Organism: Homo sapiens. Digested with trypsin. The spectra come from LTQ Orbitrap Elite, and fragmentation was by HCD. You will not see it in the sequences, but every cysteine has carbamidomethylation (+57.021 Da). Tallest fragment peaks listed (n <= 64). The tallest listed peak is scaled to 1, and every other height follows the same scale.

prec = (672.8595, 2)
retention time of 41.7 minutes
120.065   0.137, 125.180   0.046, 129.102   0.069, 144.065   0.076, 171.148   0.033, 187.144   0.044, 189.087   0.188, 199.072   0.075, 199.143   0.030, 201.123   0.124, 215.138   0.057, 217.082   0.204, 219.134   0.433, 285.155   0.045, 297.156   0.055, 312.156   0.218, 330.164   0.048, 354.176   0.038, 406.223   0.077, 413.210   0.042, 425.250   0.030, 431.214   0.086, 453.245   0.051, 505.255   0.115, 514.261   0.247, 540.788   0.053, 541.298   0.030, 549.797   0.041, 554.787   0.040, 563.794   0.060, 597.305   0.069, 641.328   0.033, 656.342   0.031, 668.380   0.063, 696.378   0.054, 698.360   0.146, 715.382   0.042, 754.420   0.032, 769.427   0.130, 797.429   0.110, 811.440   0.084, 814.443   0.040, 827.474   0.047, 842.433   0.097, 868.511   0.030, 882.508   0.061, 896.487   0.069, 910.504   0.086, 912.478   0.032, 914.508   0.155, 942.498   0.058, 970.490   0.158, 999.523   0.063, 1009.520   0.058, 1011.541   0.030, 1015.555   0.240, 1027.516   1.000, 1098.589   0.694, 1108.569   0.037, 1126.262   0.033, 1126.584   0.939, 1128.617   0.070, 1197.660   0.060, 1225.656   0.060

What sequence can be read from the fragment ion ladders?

The precursor, m/z 672.8595 with charge state 2+, has neutral mass 1343.704 Da.

y ladder, starting at 19.018 for water plus a proton, read from the C-terminus:
y1 120.065: +101.047 = T
y2 219.134: +99.069 = V
y 827.474: +608.340 = a stretch that the mass alone does not identify
y 914.508: +87.034 = S
y 1015.555: +101.047 = T
Intact peptide (MH+) less the final y ion: 329.16 = a stretch that the mass alone does not identify

b series, reading in from the N-terminus, initial value a proton (1.007):
b2 217.082: +216.075 = possibly D + T, or E + S (order not shown)
b3 330.164: +113.082 = L/I
b4 431.214: +101.050 = T
b 842.433: +411.219 = a stretch that the mass alone does not identify
b 970.490: +128.057 = Q
b 1027.516: +57.026 = G
b 1126.584: +99.068 = V
b 1225.656: +99.072 = V
Gap from the last b ion to MH+ - H2O: 101.05 = T

The complement of y 827.474 lies 324.19 from b 842.433: a stretch that the mass alone does not identify

These steps get as far as <216.075>LTS<324.19>QGVVT, leaving the gaps open. L is written for L/I.

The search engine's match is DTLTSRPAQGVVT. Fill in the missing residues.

The gap of 216.075 is DT, calculated 216.075.
The gap of 324.19 is RPA, calculated 324.191.
Its calculated mass is 1343.704 Da, and the precursor gives 1343.704.

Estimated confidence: 99%
Interpreted peaks:
| m/z | ion |
|---|---|
| 120.065 | y1 |
| 171.148 | int(VV-CO) |
| 187.144 | int(TL-CO) |
| 189.087 | a2 |
| 199.072 | b2-H2O |
| 199.143 | int(VV) |
| 201.123 | y2-H2O |
| 215.138 | int(TL) |
| 217.082 | b2 |
| 219.134 | y2 |
| 285.155 | int(QGV) |
| 297.156 | int(PAQ) |
| 312.156 | b3-H2O |
| 330.164 | b3 |
| 354.176 | int(PAQG) |
| 431.214 | b4 |
| 453.245 | int(PAQGV) |
| 505.255 | b10-H2O++ |
| 514.261 | b10++ |
| 554.787 | b11-H2O++ |
| 563.794 | b11++ |
| 656.342 | b6-H2O |
| 814.443 | a8 |
| 827.474 | y8 |
| 842.433 | b8 |
| 896.487 | y9-H2O |
| 914.508 | y9 |
| 942.498 | a9 |
| 970.490 | b9 |
| 999.523 | a10 |
| 1009.520 | b10-H2O |
| 1015.555 | y10 |
| 1027.516 | b10 |
| 1098.589 | a11 |
| 1108.569 | b11-H2O |
| 1126.584 | b11 |
| 1197.660 | a12 |
| 1225.656 | b12 |